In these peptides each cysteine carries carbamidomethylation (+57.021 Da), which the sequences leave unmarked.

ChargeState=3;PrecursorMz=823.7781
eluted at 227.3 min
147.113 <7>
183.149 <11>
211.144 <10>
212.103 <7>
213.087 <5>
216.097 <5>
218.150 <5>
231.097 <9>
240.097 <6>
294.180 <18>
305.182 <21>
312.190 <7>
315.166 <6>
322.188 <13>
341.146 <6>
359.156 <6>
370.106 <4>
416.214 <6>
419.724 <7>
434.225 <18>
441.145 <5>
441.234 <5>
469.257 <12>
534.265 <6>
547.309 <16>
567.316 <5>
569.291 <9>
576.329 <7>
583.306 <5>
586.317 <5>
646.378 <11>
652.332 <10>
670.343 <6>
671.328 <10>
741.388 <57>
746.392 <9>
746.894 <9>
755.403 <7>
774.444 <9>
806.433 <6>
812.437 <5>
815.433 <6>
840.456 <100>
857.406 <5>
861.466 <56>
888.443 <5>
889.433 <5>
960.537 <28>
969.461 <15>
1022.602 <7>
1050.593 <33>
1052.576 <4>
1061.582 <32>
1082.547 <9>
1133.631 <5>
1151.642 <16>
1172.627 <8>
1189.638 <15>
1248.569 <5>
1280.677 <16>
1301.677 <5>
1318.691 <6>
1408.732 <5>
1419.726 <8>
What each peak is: b8 840.456, b7 741.388, y8 861.466, b10 1050.593, y10 1061.582, y9 960.537, y3 305.182, int(PLT-H2O) 294.180, y4 434.225, y5 547.309, b11 1151.642, b12 1280.677, y11 1189.638, b9++ 469.257, int(PL-CO) 183.149, y6 646.378, int(PL) 211.144, y7 774.444, int(PLTEQ) 569.291, b14-NH3++ 746.894, b14-H2O++ 746.392, int(TE) 231.097, y11-NH3 1172.627, y13 1419.726, a10 1022.602, b14++ 755.403, int(PLT) 312.190, b11++ 576.329, y1 147.113, y15-H2O++ 806.433, int(TEQ) 359.156, y12 1318.691, int(TEQ-H2O) 341.146, y15++ 815.433, int(PLTEQT) 670.343, int(VSQ) 315.166, y4-H2O 416.214, b11-H2O 1133.631, b13 1408.732, y11-H2O++ 586.317, int(PLTE) 441.234, int(TE-H2O) 213.087, int(SQ) 216.097, y2 218.150, b11-H2O++ 567.316
Match: VALRGEDVPLTEQTVSQVLQ[Deamidated]SAK
Chance of being right: 99%
Competing matches: nothing close
Modified residues: deamidation on Q20; Molecular formula: C106H181N29O38; Precursor error: +0.1 ppm; Explained intensity: 83%; Backbone bonds with an ion: 16 of 22; Source protein: Coatomer subunit zeta-1 (COPZ1, P61923); Species: Homo sapiens

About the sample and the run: The sample was obtained from Homo sapiens. Sample conditions: strain: U2OS; material: whole cell lysate; method: SILAC (light vs heavy arginine), Q Exactive Top10 DDA. Proteolysis was carried out with trypsin. Ion dissociation was performed by HCD.